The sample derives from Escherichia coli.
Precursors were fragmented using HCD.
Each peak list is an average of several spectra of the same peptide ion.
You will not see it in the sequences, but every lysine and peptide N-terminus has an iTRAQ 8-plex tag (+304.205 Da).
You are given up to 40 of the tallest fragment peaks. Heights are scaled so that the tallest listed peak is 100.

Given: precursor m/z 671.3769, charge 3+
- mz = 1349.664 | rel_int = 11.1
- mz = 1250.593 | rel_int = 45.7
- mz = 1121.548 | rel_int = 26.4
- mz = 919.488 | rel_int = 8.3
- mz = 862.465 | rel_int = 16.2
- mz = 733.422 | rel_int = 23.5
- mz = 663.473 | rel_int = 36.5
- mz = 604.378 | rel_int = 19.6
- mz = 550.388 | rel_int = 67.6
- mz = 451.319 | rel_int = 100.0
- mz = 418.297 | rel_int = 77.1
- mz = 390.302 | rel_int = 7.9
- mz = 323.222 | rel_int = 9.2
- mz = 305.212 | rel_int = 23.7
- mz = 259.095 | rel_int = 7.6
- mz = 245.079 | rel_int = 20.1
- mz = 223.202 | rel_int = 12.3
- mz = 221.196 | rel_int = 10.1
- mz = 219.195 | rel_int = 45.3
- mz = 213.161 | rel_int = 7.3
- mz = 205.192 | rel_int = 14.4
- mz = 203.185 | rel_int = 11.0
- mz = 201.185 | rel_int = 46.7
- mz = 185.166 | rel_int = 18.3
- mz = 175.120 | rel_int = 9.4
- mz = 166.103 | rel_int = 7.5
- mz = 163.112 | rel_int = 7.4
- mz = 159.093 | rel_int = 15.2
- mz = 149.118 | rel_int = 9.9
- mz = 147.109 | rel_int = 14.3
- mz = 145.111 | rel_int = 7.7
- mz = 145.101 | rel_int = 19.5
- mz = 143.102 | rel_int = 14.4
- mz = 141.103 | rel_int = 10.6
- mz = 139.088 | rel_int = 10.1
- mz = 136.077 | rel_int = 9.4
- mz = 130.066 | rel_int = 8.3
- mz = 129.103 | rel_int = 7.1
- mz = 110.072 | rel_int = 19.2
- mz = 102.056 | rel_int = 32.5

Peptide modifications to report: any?
No.

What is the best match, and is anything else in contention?
IWEEGSDEVLVK
Probability: 0.99

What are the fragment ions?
[(102.056, "imm. E"), (159.093, "imm. W"), (185.166, "int. VL-CO"), (213.161, "int. VL"), (245.079, "int. DE"), (259.095, "int. EE"), (305.212, "tag ion"), (390.302, "a1"), (418.297, "b1"), (451.319, "y1"), (550.388, "y2"), (604.378, "b2"), (663.473, "y3"), (733.422, "b3"), (862.465, "b4"), (919.488, "b5"), (1121.548, "b7"), (1250.593, "b8"), (1349.664, "b9")]

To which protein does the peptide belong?
Uncharacterized protein YccJ (yccJ, P0AB14), residues 42 to 53.

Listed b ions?
b1, b2, b3, b4, b5, b7, b8 and b9.

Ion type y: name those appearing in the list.
y1, y2 and y3.